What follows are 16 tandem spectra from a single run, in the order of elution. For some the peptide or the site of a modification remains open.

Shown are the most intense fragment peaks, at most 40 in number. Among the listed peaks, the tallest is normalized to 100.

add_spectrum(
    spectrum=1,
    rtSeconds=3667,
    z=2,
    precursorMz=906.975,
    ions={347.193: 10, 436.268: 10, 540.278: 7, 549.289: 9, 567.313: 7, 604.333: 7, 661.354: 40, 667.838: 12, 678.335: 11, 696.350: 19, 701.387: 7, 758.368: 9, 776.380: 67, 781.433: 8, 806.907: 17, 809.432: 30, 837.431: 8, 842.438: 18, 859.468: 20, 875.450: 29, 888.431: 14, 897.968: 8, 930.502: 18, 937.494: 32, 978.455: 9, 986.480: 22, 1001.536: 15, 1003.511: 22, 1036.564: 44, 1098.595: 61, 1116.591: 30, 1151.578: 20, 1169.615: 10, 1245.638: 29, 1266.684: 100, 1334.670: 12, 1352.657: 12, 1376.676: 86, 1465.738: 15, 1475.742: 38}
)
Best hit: KAHVMEIQVN[Deamidated]GGSIAEK as its M+1 isotope
Confidence: 90%
Share of listed intensity explained: 74%
Bond coverage: 12 of 16
Source protein: 60S ribosomal protein L3, putative (BN1205_068250, B9PMX8)
Protein's organism: Toxoplasma gondii
Measured neutral mass: 1811.935 Da (M+1 peak)
Annotation: 1376.676 is y13 | 776.380 is y8 | 1098.595 is y11-H2O | 1036.564 is b9 | 661.354 is y7 | 1475.742 is y14 | 937.494 is b8 | 1116.591 is y11 | 809.432 is b7 | 875.450 is y9 | 1245.638 is y12 | 1003.511 is y10 | 986.480 is y10-NH3 | 1151.578 is b10 | 696.350 is b6 | 806.907 is y15²⁺ | 1465.738 is b14 | 1352.657 is b13 | 1334.670 is b13-H2O | 667.838 is b13-H2O²⁺ | 678.335 is b6-H2O | 436.268 is b4 | 347.193 is y3 | 758.368 is y8-H2O | 897.968 is parent-NH3²⁺ | 567.313 is b5 | 604.333 is y6

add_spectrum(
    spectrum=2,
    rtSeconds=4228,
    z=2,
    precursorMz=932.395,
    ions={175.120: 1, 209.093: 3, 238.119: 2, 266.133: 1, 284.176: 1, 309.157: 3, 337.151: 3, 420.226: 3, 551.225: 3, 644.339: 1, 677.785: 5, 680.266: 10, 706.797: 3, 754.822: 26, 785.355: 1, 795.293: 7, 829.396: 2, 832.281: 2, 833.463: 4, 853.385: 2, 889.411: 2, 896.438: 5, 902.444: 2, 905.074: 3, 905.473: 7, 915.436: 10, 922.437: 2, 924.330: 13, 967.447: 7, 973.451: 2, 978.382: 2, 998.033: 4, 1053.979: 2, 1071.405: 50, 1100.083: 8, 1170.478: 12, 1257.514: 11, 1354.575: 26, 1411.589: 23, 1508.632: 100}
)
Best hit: EPGAPGPSVFEDESEC[Carbamidomethyl]R as its M+1 isotope
Confidence: 99%
Share of listed intensity explained: 78%
Bond coverage: 11 of 16
Source protein: TPR domain-containing protein (BN1205_079020, B6KAM8)
Protein's organism: Toxoplasma gondii
Measured neutral mass: 1862.775 Da (M+1 peak)
Annotation: 1508.632 is y13 | 1071.405 is y8 | 754.822 is y13²⁺ | 1354.575 is y11 | 1411.589 is y12 | 924.330 is y7 | 1170.478 is y9 | 1257.514 is y10 | 680.266 is y5 | 795.293 is y6 | 677.785 is y11²⁺ | 551.225 is y4 | 337.151 is b4-H2O | 209.093 is b2-H2O | 175.120 is y1

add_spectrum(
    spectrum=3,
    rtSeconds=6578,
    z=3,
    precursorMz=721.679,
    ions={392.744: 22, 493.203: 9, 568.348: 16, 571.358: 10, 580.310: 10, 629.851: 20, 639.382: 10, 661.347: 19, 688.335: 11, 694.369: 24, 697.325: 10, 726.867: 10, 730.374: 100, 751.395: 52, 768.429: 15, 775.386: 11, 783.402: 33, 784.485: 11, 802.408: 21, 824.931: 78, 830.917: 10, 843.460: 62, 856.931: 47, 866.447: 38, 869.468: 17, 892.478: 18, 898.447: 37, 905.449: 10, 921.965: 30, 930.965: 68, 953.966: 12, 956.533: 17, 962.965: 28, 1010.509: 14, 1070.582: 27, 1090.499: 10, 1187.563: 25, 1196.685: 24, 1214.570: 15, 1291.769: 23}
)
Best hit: FSGQEMPVVPTAEEAADQAGK as its M+1 isotope
Confidence: 60%
Not ruled out: VTGEADVEFATHEDAVAAMAK as its M+1 isotope (10%); none of these (30%)
More than one sequence is compatible with the scan.
Measured neutral mass: 2162.015 Da (M+1 peak)
Annotation (best match): 1187.563 is y12 | 1090.499 is y11

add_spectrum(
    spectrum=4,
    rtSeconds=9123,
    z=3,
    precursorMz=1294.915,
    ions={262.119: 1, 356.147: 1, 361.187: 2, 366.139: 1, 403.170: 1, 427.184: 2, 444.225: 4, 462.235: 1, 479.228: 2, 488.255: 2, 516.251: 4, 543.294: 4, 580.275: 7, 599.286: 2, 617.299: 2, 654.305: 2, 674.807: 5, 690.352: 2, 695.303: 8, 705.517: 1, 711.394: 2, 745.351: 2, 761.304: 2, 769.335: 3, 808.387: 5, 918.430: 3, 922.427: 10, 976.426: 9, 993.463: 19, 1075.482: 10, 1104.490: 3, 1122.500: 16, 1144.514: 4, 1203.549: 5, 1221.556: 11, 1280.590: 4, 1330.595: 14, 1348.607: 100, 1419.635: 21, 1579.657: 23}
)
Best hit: NFVTVEC[Carbamidomethyl]GSVGAPM[Oxidation]TGITTAEYC[Carbamidomethyl]APEEANLDTC[Carbamidomethyl]TAK as its M+2 isotope
Confidence: 85%
Not ruled out: none of these (15%)
Share of listed intensity explained: 92%
Bond coverage: 15 of 35
Measured neutral mass: 3881.723 Da (M+2 peak)
Annotation: 1348.607 is y12 | 1579.657 is y14 | 1419.635 is y13 | 993.463 is y9 | 1122.500 is y10 | 1330.595 is y24²⁺ | 1221.556 is b12 | 1075.482 is b10-H2O | 922.427 is y8 | 976.426 is b9-H2O | 695.303 is y6 | 580.275 is y5 | 674.807 is y12²⁺ | 1203.549 is b12-H2O | 808.387 is y7 | 543.294 is b5-H2O | 444.225 is b4-H2O | 516.251 is int(PM[Oxidation]TGI) | 1104.490 is y10-H2O | 690.352 is b6 | 617.299 is int(PM[Oxidation]TGIT) | 654.305 is int(PEEANL) | 361.187 is b3 | 479.228 is y4 | 427.184 is int(APEE) | 462.235 is b4 | 262.119 is b2 | 356.147 is int(PEE)

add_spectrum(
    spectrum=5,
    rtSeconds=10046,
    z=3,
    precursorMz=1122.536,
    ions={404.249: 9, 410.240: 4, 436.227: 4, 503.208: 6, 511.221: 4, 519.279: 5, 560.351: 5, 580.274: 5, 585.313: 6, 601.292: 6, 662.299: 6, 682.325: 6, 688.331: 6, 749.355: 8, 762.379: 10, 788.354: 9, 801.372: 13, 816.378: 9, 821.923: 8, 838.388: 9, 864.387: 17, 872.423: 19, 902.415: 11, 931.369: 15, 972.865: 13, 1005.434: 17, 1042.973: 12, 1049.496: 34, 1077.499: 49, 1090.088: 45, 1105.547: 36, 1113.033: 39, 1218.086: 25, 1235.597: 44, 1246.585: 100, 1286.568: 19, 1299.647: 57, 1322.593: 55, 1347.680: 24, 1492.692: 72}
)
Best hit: AESTGGLNAAGPLAAGEEFQGLSDAGKDETDVASK as its M+2 isotope
Confidence: 90%
Share of listed intensity explained: 59%
Bond coverage: 14 of 34
Source protein: Tyrosine kinase-like (TKL) protein (TGRH88_009730, A0A7J6KFG8)
Protein's organism: Toxoplasma gondii
Measured neutral mass: 3364.586 Da (M+2 peak)
Annotation: 1246.585 is y25²⁺ | 1492.692 is y15 | 1322.593 is y13 | 1077.499 is y21²⁺ | 1235.597 is y12 | 1113.033 is y22²⁺ | 1049.496 is y10 | 1218.086 is y24²⁺ | 872.423 is b10 | 864.387 is y8 | 801.372 is b9 | 404.249 is y4 | 749.355 is y7 | 503.208 is b6 | 519.279 is y5 | 410.240 is int(PLAAG)

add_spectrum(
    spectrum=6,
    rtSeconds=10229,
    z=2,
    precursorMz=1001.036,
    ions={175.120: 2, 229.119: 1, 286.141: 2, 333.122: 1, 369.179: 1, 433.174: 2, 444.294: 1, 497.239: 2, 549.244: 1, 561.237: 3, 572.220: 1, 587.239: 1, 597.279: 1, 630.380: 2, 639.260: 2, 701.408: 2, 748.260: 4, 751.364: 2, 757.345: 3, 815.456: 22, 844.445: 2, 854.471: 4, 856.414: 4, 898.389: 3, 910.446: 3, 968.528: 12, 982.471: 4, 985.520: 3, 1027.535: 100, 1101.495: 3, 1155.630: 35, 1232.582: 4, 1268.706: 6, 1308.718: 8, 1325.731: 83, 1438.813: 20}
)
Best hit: DLGM[Oxidation]QIGLKPDNAWGIVR as its M+2 isotope
Confidence: 99%
Share of listed intensity explained: 83%
Bond coverage: 13 of 17
Source protein: Eukaryotic translation initiation factor 3 subunit 7 (TGVEG_317720B, V4YY60)
Protein's organism: Toxoplasma gondii
Measured neutral mass: 2000.057 Da (M+2 peak)
Annotation: 1027.535 is y9 | 1325.731 is y12 | 1155.630 is y10 | 815.456 is y7 | 1438.813 is y13 | 1308.718 is y12-NH3 | 1268.706 is y11 | 561.237 is b5 | 286.141 is b3 | 175.120 is y1 | 497.239 is b5-CH4SO | 630.380 is y5 | 701.408 is y6 | 433.174 is b4 | 444.294 is y4 | 229.119 is b2 | 369.179 is b4-CH4SO | 333.122 is int(GM[Oxidation]Q)

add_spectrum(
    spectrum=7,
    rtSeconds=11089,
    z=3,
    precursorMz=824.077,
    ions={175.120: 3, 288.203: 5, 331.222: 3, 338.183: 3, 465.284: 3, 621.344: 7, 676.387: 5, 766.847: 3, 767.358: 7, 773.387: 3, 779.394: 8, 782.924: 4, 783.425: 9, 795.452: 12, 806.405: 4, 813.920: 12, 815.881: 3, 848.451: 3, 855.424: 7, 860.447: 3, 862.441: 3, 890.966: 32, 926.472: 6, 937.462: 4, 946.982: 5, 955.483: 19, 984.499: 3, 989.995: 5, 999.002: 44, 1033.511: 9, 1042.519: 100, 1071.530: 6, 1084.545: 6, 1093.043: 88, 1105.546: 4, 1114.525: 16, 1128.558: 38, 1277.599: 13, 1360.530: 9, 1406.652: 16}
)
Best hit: GGPATSSESESFLASGGVSSLLDRR as its M+3 isotope
Confidence: 90%
Share of listed intensity explained: 67%
Bond coverage: 9 of 24
Source protein: Uncharacterized protein (BN1205_023620, A0A0F7V0W3)
Protein's organism: Toxoplasma gondii
Measured neutral mass: 2469.209 Da (M+3 peak)
Annotation: 1042.519 is y20²⁺ | 1093.043 is y21²⁺ | 999.002 is y19²⁺ | 1128.558 is y22²⁺ | 890.966 is y17²⁺ | 955.483 is y18²⁺ | 1033.511 is y20-H2O²⁺ | 783.425 is y15²⁺+i | 946.982 is y18-NH3²⁺ | 989.995 is y19-H2O²⁺ | 782.924 is y15²⁺ | 331.222 is y2 | 175.120 is y1

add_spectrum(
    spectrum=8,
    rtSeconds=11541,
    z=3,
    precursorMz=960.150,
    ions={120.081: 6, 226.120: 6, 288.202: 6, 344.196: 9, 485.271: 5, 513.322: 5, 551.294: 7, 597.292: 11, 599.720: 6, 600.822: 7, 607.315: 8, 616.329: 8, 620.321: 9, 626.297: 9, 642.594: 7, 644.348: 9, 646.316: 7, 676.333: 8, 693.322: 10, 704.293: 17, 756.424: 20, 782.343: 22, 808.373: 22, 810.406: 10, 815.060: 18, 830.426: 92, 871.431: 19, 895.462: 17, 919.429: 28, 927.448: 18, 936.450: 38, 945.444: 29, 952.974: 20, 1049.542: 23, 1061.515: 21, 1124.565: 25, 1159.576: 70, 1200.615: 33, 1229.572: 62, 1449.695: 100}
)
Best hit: DKIQSALQM[Oxidation]LNAVSGQQIQEQDFAAK as its M+1 isotope
Confidence: 45%
Not ruled out: DKIQSALQM[Oxidation]LN[Deamidated]AVSGQQIQEQDFAAK (35%); DKIQSALQ[Deamidated]M[Oxidation]LNAVSGQQIQEQDFAAK (5%)
The 1 Da shift has two readings: isotope or deamidation.
Source protein: ATPase ASNA1 homolog (TGVEG_231190, B9PGU1)
Protein's organism: Toxoplasma gondii
Measured neutral mass: 2877.428 Da (M+1 peak)
Annotation (best match): 1449.695 is y13 | 1159.576 is y10-H2O | 936.450 is y8 | 1061.515 is y19²⁺ | 756.424 is b7 | 810.406 is y15²⁺ | 120.081 is imm. F | 226.120 is b2-H2O | 485.271 is b4

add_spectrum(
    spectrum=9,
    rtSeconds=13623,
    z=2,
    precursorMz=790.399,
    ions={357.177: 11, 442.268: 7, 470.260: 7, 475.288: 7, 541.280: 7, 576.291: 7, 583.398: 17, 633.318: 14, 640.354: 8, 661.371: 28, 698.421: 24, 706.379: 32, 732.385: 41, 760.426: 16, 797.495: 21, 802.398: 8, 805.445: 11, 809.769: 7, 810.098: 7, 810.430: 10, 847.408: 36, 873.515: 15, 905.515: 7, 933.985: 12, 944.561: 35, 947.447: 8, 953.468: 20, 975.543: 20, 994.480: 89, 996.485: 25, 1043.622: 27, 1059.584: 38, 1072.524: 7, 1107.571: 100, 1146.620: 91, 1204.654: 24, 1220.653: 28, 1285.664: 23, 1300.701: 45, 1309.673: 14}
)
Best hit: EM[Oxidation]PC[Carbamidomethyl]GLLVWASGIK as its M+3 isotope
Confidence: 80%
Not ruled out: none of these (20%)
Measured neutral mass: 1578.783 Da (M+3 peak)
Annotation: 1300.701 is y12 | 661.371 is y6 | 1043.622 is y10 | 760.426 is y7 | 873.515 is y8 | 475.288 is y5

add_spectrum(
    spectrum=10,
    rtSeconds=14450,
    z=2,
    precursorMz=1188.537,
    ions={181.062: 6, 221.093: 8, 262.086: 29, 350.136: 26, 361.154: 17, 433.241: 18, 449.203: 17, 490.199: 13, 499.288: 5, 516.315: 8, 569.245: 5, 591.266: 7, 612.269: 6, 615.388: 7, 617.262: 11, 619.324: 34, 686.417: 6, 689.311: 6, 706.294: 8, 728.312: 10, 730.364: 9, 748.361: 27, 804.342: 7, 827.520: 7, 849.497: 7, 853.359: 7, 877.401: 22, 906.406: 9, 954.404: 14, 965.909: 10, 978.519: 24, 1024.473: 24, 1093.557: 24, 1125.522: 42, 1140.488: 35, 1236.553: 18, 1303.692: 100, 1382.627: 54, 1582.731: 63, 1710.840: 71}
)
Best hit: NM[Oxidation]VESSGASIEQTFEEWAQSK as its M+2 isotope
Confidence: 99%
Share of listed intensity explained: 44%
Bond coverage: 11 of 20
Source protein: p97 protein (BN1205_055600, B9QIN9)
Protein's organism: Toxoplasma gondii
Measured neutral mass: 2375.059 Da (M+2 peak)
Annotation: 1582.731 is y13 | 1382.627 is y11 | 1125.522 is y9 | 619.324 is y5 | 262.086 is b2 | 748.361 is y6 | 1024.473 is y8 | 877.401 is y7 | 1236.553 is y10-NH3 | 433.241 is y4 | 361.154 is b3 | 490.199 is b4

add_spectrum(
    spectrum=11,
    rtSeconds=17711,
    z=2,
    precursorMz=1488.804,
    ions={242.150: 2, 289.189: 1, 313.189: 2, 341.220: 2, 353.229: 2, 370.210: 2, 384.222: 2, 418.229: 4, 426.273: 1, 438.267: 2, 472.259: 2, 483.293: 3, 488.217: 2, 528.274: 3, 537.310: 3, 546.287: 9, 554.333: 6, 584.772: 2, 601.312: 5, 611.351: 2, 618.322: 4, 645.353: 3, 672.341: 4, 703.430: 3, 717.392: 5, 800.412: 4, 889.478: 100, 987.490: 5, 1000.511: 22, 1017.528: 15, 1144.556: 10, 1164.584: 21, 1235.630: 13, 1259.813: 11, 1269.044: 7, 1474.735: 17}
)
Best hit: VLQAAAYGVQQGALLQQAFQPFVQEAAK as its M+2 isotope
Confidence: 90%
Share of listed intensity explained: 79%
Bond coverage: 12 of 27
Source protein: HEAT repeat-containing protein (BN1205_026320, B6KJ39)
Protein's organism: Toxoplasma gondii
Measured neutral mass: 2975.593 Da (M+2 peak)
Annotation: 889.478 is y8 | 1000.511 is y9-NH3 | 1164.584 is y10 | 1474.735 is y13-NH3 | 1017.528 is y9 | 1235.630 is y11 | 546.287 is y5 | 554.333 is b6 | 717.392 is b7 | 418.229 is y4 | 483.293 is b5 | 528.274 is y5-H2O | 645.353 is y6 | 537.310 is b6-NH3 | 341.220 is b3 | 370.210 is int(LQQ) | 384.222 is int(LQAA) | 313.189 is int(LQA) | 242.150 is int(LQ) | 426.273 is int(ALLQ) | 289.189 is y3

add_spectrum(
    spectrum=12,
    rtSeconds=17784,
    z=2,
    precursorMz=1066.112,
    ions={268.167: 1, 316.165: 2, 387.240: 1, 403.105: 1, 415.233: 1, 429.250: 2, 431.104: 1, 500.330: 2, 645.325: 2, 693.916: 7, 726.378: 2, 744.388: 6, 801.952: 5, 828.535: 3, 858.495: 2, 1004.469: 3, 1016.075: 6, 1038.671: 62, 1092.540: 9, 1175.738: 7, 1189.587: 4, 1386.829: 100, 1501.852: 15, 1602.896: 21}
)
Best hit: VPAFLTDPNHPIGSLLLGLR as its M+1 isotope
Confidence: 99%
Share of listed intensity explained: 98%
Bond coverage: 10 of 19
Measured neutral mass: 2130.209 Da (M+1 peak)
Annotation: 1386.829 is y13 | 1038.671 is y10 | 1602.896 is y15 | 1501.852 is y14 | 1092.540 is b10 | 693.916 is y13²⁺ | 1175.738 is y11 | 1016.075 is y19²⁺ | 744.388 is b7 | 801.952 is y15²⁺ | 1189.587 is b11 | 828.535 is y8 | 645.325 is int(PAFLTD) | 726.378 is b7-H2O | 316.165 is int(PAF) | 858.495 is y16²⁺ | 429.250 is int(PAFL) | 387.240 is a4 | 415.233 is b4 | 268.167 is b3

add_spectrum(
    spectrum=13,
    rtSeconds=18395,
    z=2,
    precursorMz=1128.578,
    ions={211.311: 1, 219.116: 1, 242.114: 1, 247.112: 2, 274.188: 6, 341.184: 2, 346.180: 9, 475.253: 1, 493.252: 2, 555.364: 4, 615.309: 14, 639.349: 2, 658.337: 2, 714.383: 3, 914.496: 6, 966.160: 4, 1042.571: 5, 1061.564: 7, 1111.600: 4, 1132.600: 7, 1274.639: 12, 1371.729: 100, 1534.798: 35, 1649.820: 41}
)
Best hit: M[Oxidation]VVFIDYPAAAFSLVPEDVR as its M+1 isotope
Confidence: 99%
Share of listed intensity explained: 86%
Bond coverage: 12 of 19
Measured neutral mass: 2255.141 Da (M+1 peak)
Annotation: 1371.729 is y13 | 1649.820 is y15 | 1534.798 is y14 | 615.309 is y5 | 346.180 is b3 | 1132.600 is y10 | 1061.564 is y9 | 274.188 is y2 | 914.496 is y8 | 714.383 is y6 | 247.112 is b2 | 493.252 is b4 | 475.253 is int(VFID) | 219.116 is a2

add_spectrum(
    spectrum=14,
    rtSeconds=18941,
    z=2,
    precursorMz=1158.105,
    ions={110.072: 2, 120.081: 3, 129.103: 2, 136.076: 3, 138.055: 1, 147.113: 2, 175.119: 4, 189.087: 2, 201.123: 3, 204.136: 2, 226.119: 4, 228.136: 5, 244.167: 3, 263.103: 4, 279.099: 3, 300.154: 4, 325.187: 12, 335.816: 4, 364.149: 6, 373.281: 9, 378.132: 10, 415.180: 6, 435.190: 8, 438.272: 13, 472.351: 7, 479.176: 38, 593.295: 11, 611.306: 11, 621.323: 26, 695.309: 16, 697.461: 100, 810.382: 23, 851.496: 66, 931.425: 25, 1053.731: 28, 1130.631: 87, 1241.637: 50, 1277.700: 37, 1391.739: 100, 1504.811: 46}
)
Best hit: TDFDIAFLNFSSGTTPQVLLK as its M+1 isotope
Confidence: 99%
Share of listed intensity explained: 64%
Bond coverage: 10 of 20
Measured neutral mass: 2314.195 Da (M+1 peak)
Annotation: 697.461 is y6 | 1391.739 is y13 | 1130.631 is y11 | 1504.811 is y14 | 479.176 is b4 | 1277.700 is y12 | 810.382 is b7 | 438.272 is int(PQVL) | 325.187 is int(PQV) | 373.281 is y3 | 472.351 is y4 | 364.149 is b3 | 228.136 is int(LN) | 300.154 is int(DIA) | 226.119 is int(PQ) | 263.103 is int(DF) | 120.081 is imm. F | 147.113 is y1 | 129.103 is y1-H2O | 189.087 is a2

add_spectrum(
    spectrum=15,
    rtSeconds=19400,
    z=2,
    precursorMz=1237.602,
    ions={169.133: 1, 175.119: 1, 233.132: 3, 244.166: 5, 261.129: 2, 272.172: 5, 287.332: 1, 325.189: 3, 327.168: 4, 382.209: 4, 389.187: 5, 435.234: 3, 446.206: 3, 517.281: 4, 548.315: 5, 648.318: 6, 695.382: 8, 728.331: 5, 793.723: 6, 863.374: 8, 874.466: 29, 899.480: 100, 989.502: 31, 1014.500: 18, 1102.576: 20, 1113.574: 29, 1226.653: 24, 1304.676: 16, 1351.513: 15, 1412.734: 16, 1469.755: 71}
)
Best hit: M[Oxidation]IQGVSDEGAGWIVN[Deamidated]GFFLYPR as its M+1 isotope
Confidence: 90%
Share of listed intensity explained: 67%
Bond coverage: 14 of 21
Source protein: Rhoptry protein ROP2A (BN1205_030050, B9QMZ2)
Protein's organism: Toxoplasma gondii
Measured neutral mass: 2473.189 Da (M+1 peak)
Annotation: 899.480 is y7 | 1469.755 is y12 | 1113.574 is y9 | 1226.653 is y10 | 1014.500 is y8 | 1412.734 is y11 | 695.382 is y5 | 272.172 is y2 | 548.315 is y4 | 389.187 is b3 | 382.209 is b4-CH4SO | 435.234 is y3 | 446.206 is b4 | 325.189 is b3-CH4SO | 233.132 is a2 | 261.129 is b2 | 175.119 is y1

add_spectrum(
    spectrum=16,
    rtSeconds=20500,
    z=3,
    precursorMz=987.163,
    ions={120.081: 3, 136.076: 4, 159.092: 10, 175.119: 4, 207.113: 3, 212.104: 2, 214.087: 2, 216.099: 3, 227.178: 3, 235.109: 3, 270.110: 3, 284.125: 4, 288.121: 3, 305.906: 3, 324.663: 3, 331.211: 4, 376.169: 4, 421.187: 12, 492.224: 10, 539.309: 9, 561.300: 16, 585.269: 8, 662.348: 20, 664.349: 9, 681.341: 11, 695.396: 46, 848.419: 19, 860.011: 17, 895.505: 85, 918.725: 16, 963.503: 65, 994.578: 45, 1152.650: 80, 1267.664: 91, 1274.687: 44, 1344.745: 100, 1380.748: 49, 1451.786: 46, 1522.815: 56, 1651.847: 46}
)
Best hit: AYWASEAEQVATEAALDSAVSLGVHAVGR as its M+1 isotope
Confidence: 98%
Share of listed intensity explained: 63%
Bond coverage: 15 of 28
Source protein: GPI mannosyltransferase 2 (BN1205_017520, V4ZMD5)
Protein's organism: Toxoplasma gondii
Measured neutral mass: 2958.467 Da (M+1 peak)
Annotation: 1267.664 is y13 | 895.505 is y9 | 1152.650 is y12 | 1522.815 is y16 | 1380.748 is y14 | 695.396 is y7 | 1651.847 is y17 | 1451.786 is y15 | 994.578 is y10 | 421.187 is b3 | 159.092 is imm. W | 492.224 is b4 | 539.309 is y5 | 331.211 is y3 | 175.119 is y1 | 136.076 is imm. Y | 288.121 is int(ASE) | 207.113 is a2 | 235.109 is b2 | 270.110 is int(ASE-H2O)

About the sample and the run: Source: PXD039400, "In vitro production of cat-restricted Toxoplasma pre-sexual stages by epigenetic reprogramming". Organisms in this study: Homo sapiens and Toxoplasma gondii RH. The study tests whether the transcription factors AP2XII-1 and AP2XI-2 repress merozoite genes in Toxoplasma tachyzoites. Human fibroblasts were infected with an RH strain in which both factors carry auxin-inducible degrons. The cells were treated with indole-3-acetic acid for 24, 32 or 48 h or mock-treated, and whole-proteome changes were measured in three biological replicates per condition. Sample conditions: strain: RH AP2XII-1 mAID / AP2XI-2 mAID; material: infected human foreskin fibroblast cells; genotype: AP2XII-1 and AP2XI-2 conditional double knockdown (auxin-inducible degron); treatment: indole-3-acetic acid (AP2 depletion); time: 48 h; medium: DMEM with 10% fetal bovine serum. Protease: trypsin. Spectra were acquired on Q Exactive HF.